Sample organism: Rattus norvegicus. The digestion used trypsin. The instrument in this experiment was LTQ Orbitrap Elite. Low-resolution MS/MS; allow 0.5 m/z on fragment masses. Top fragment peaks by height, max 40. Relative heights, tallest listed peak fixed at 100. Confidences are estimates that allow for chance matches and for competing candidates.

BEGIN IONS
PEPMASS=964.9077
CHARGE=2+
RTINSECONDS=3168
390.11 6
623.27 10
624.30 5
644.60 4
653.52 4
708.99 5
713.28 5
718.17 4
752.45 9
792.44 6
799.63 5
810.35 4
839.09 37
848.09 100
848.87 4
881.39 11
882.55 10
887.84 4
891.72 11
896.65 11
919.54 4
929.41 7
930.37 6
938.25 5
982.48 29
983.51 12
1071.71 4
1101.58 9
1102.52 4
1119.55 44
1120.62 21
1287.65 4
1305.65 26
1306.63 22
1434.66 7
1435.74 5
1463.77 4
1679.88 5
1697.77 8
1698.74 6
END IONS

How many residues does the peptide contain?
The peptide is 15 residues long.

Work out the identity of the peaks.
  623.27 y5
  752.45 y6
  881.39 y7
  982.48 y8
  1119.55 y9
  1305.65 y10
  653.52 y10++
  1434.66 y11
  799.63 y12++
  848.09 y13++
  891.72 y14++
  624.30 b5
  810.35 b6
  1306.63 b10
  1697.77 b13
  1101.58 y9-H2O
  1287.65 y10-H2O
  708.99 y11-H2O++
  839.09 y13-H2O++
  792.44 b6-H2O
  929.41 b7-H2O
  919.54 a7
  983.51 y8 13C
  1120.62 y9 13C
  1698.74 b13 13C

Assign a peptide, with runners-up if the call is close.
FSPYEWHTEEFEDGR, 99%

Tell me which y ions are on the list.
y5, y6, y7, y8, y9, y10, y11, y12, y13 and y14.

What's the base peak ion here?
The ion observed at m/z 848.09 is y13++. It represents the last 13 residues (PYEWHTEEFEDGR), charge 2+.

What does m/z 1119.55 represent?
The ion observed at m/z 1119.55 is y9. It represents the last 9 residues (HTEEFEDGR), charge 1+.

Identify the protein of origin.
Glutamate receptor 2 (Gria2, P19491), residues 567 to 581.